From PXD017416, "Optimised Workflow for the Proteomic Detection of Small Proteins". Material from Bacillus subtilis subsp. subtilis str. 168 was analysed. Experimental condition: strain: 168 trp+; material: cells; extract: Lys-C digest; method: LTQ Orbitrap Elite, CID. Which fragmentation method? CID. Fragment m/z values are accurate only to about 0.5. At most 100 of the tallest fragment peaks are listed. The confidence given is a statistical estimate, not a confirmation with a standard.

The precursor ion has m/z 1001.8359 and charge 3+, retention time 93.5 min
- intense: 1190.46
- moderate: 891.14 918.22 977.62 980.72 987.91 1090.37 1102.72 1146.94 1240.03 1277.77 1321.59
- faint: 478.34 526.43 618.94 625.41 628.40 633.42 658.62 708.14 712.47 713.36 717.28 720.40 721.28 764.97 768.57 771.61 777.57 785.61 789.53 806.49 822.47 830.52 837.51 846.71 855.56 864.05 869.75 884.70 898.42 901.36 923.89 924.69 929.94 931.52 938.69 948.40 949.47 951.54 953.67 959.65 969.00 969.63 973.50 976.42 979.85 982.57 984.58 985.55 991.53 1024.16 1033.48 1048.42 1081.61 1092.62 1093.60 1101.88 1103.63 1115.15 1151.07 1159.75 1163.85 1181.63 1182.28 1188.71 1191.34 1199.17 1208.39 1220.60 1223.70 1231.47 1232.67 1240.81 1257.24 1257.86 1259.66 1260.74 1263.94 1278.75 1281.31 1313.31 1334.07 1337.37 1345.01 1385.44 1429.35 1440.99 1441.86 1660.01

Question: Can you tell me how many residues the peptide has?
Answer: The peptide is 28 residues long.

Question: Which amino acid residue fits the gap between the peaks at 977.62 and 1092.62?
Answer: The gap equals 115.00 and corresponds to aspartate (D), which has a residue mass of 115.03.

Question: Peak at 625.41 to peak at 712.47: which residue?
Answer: Gap of 87.06 observed, consistent with residue mass 87.03 for serine (S).

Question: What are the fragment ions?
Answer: y7 at 806.49, y9 +NG at 977.62, y10 +D at 1092.62, y12 +GA at 1220.60, y13 +G at 1277.77, y15²⁺ +IY at 777.57, y17²⁺ +AR at 891.14, y21²⁺ at 1090.37, y22²⁺ +I at 1146.94, y23²⁺ +S at 1190.46, y24²⁺ +V at 1240.03, y25²⁺ +Y at 1321.59, y26²⁺ +Q at 1385.44, b5 at 625.41, b6 +S at 712.47, b11 at 1223.70, b15²⁺ at 864.05, b24²⁺ at 1281.31, y7-NH3 at 789.53, y13-H2O at 1259.66, y26-H2O³⁺ or y26-NH3³⁺ at 918.22, y10 isotope at 1093.60, y13 isotope at 1278.75

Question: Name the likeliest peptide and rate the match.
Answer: FSQYVSINQGVARIYGGADNGTYVQAPK - 99%

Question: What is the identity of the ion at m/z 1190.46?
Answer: The annotation at m/z 1190.46 is y23²⁺, which stands for the last 23 residues (SINQGVARIYGGADNGTYVQAPK), charge 2+.

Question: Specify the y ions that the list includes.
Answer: y7, y9, y10, y12, y13, y15, y17, y21, y22, y23, y24, y25 and y26.

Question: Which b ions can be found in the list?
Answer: b5, b6, b11, b15 and b24.